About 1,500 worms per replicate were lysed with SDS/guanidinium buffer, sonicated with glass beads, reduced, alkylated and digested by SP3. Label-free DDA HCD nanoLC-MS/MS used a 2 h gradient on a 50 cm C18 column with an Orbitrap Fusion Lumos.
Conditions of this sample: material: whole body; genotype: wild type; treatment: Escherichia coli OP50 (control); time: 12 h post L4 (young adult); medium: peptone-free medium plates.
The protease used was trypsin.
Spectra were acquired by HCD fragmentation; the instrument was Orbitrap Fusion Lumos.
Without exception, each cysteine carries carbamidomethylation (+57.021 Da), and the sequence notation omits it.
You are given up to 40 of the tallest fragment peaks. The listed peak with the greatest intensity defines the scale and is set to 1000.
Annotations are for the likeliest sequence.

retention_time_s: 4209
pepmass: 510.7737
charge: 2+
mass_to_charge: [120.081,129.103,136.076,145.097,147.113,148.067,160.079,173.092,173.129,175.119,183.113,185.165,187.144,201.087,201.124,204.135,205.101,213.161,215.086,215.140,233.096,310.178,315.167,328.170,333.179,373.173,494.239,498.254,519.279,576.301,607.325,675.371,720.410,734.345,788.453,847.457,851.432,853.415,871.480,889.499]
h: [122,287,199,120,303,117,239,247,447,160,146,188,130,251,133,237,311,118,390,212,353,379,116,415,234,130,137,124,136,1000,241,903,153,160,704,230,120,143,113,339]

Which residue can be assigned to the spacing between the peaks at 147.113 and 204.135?
Here the gap is 57.022, a match for glycine (G) with its residue mass of 57.021.

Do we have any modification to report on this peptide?
Nope.

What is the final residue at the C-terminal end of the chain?
K = lysine.

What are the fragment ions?
576.301 y6
675.371 y7
788.453 y8
328.170 b3-H2O
215.086 b2-H2O
233.096 b2
889.499 y9
205.101 a2
147.113 y1
129.103 y1-H2O
204.135 y2
333.179 y3
215.140 internal-TL
185.165 internal-LV-CO
519.279 y5
187.144 internal-TL-CO
373.173 internal-GSVE
213.161 internal-LV
315.167 y3-H2O

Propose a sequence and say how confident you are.
#1 MTLVGSVEGK | confident, 99%

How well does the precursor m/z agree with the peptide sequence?
Calculated m/z 510.7733 implies an error of +0.7 ppm.

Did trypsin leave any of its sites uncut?
No.